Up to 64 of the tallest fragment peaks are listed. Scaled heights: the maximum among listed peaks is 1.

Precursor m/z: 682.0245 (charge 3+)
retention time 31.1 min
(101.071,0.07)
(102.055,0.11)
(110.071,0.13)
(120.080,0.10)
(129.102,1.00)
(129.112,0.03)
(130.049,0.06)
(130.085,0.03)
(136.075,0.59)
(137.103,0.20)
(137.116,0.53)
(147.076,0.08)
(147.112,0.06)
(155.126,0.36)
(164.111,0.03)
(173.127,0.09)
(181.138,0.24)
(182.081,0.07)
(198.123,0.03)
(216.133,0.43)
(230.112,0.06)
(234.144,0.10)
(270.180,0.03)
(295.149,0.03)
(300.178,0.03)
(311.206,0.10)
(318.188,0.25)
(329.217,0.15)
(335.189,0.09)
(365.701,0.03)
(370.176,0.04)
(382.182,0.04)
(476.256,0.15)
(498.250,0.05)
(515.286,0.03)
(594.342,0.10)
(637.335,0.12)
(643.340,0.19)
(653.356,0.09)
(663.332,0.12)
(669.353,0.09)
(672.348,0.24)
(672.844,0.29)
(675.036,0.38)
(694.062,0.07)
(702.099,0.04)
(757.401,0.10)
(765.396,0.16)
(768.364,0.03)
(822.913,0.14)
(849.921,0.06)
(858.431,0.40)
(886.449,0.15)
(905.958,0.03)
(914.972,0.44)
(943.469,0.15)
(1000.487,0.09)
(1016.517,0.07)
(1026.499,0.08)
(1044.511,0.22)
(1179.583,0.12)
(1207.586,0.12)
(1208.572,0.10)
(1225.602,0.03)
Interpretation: SKIADGSVKREDIFYTSK (0.90)
Mods: none
Calculated monoisotopic mass: 2043.0637 Da
Precursor mass error: -5.9 ppm
Share of listed intensity explained: 43%
Cleavages seen: 8 of 17
Observed mass: 2043.052 Da
Order not fixed by the main ion series: S1-K2, G6-F14
Annotation: 129.102: y(1)-H2O; 136.075: immonium Y; 914.972: y(16) 2+; 216.133: b(2); 858.431: y(15) 2+; 765.396: y(13) 2+; 329.217: b(3); 822.913: y(14) 2+; 102.055: immonium E; 311.206: b(3)-H2O; 234.144: y(2); 120.080: immonium F; 335.189: y(3); 849.921: y(15)-NH3 2+; 147.112: y(1); 498.250: y(4); 198.123: b(2)-H2O; 130.085: y(1)-NH3; 129.112: immonium R; 515.286: b(5); 905.958: b(16) 2+

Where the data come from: The sample derives from Homo sapiens. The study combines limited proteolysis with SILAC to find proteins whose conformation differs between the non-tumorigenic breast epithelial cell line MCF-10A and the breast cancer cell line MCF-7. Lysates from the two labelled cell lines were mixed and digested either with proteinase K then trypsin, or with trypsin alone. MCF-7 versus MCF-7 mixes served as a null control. Sample details: material: cell lysate; method: SILAC, Q Exactive; silac pair: MCF-10A vs MCF-7. Enzyme: trypsin. MS2 fragmentation method: HCD.